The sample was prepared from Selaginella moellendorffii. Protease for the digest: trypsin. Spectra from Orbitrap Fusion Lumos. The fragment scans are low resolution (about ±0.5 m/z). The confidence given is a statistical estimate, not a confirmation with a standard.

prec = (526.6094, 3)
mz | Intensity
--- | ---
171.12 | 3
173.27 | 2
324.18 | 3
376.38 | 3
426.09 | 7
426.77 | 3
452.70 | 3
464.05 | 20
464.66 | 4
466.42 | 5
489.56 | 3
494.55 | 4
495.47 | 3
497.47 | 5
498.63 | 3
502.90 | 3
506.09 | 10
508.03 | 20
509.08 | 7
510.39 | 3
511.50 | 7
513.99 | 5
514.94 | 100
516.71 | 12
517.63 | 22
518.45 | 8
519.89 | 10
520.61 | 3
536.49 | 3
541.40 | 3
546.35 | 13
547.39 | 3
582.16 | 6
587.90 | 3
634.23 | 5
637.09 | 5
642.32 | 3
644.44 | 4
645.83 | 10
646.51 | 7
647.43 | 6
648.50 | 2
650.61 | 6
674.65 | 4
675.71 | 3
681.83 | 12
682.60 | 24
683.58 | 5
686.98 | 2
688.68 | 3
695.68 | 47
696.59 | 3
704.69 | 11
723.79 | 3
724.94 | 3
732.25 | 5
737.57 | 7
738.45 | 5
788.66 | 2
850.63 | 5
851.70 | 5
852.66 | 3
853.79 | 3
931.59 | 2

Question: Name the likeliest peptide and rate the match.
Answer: AVVQVFEGTTGIDNK - near certain

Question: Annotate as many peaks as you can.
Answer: [(171.12, "b2"), (508.03, "b10-H2O++"), (516.71, "b10++"), (541.40, "y10++"), (546.35, "y5"), (547.39, "y5 13C"), (644.44, "b6"), (645.83, "y12-H2O++"), (695.68, "y13-H2O++"), (704.69, "y13++"), (931.59, "b9")]

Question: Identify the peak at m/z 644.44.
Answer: The ion at m/z 644.44 is b6, corresponding to the first 6 residues (AVVQVF), charge 1+.

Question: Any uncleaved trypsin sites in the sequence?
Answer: There are none.

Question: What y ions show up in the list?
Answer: y5, y10 and y13.

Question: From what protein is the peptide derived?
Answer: Vacuolar proton pump subunit B (SELMODRAFT_182820, D8SUK7), residues 61 to 75; number of other genes with the same peptide: 1.